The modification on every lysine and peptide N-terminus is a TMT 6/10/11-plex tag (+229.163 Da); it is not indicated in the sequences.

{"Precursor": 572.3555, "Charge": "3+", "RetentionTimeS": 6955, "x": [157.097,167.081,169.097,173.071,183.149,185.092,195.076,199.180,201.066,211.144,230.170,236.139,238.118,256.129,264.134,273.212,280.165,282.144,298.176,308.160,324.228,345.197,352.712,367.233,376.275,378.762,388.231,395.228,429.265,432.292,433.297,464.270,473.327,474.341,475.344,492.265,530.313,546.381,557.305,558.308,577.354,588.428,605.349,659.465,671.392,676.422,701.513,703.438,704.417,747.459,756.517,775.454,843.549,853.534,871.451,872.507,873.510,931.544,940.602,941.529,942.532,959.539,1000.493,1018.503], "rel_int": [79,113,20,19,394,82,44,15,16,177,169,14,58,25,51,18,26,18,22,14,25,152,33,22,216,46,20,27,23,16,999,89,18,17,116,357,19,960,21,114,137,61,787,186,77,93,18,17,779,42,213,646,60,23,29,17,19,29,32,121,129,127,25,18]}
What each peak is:
376.28	y1
433.30	y2
546.38	y3
659.47	y4
756.52	y5
378.76	y5^2
843.55	y6
940.60	y7
345.20	b1
492.27	b2
605.35	b3
704.42	b4
775.45	b5
872.51	b6
959.54	b7
941.53	b7-18
464.27	a2
577.35	a3
676.42	a4
747.46	a5
931.54	a7
157.10	int PS-28
167.08	int PS-18
169.10	int AP
183.15	int PI-28
185.09	int PS
211.14	int PI
238.12	int APS-18
256.13	int APS
264.13	int PSP-18
280.17	int SPI-18
282.14	int PSP
298.18	int SPI
324.23	int PIL
395.23	int PSPI
230.17	cleaved tag
873.51	b6 isotope
942.53	b7-18 isotope
Assignment: DFLVAPSPILGK
Estimated confidence: 99%
Other contenders: none in contention
Modified residues: only the fixed ones
Molecular formula: C76[13C]8H137N15[15N]2O20
Calculated mass: 1714.0435 Da
Precursor error: +0.7 ppm
Share of listed intensity explained: 90%
Cleavages seen: 11 of 11
Source protein: Phosphatidylinositol 4-kinase alpha (Pi4KIIIalpha, Q9U1K8)
Observed mass: 1714.045 Da

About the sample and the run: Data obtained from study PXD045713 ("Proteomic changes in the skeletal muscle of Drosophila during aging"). Taxon: Drosophila melanogaster. Digest: trypsin. How were the spectra acquired? On Orbitrap Fusion, using HCD.